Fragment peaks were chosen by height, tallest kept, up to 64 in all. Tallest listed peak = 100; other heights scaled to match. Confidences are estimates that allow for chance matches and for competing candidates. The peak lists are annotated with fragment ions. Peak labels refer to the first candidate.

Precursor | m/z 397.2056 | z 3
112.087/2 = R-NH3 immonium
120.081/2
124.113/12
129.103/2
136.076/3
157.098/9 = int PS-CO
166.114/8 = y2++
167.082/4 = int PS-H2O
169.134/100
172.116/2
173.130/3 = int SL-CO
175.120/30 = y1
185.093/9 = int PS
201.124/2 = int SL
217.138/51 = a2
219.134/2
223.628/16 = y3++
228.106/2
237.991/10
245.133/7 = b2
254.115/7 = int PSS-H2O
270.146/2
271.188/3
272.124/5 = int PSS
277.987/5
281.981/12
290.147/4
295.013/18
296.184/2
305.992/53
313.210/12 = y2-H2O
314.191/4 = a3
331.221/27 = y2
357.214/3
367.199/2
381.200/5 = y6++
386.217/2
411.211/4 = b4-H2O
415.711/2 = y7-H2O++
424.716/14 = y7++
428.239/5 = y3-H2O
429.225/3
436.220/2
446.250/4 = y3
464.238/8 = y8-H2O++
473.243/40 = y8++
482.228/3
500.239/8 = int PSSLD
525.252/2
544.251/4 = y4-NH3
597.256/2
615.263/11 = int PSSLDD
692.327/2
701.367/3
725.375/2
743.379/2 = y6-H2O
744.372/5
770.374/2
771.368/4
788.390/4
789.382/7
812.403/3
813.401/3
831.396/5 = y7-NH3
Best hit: IMPSSLDDRR (very strong)
Modifications: none
Elemental formula: C48H84N16O17S
Calculated monoisotopic mass: 1188.5921 Da
Error: +2.4 ppm
Explained intensity: 52%
Bonds covered: 6 of 9
Protein match: Dedicator of cytokinesis protein 1 (DOCK1, Q14185)
Position in protein: 1616-1625
Order not shown by the fragments: I1-M2, S5-D7

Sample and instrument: Biological source: Homo sapiens. Cleaved with trypsin. The spectra were recorded with HCD fragmentation.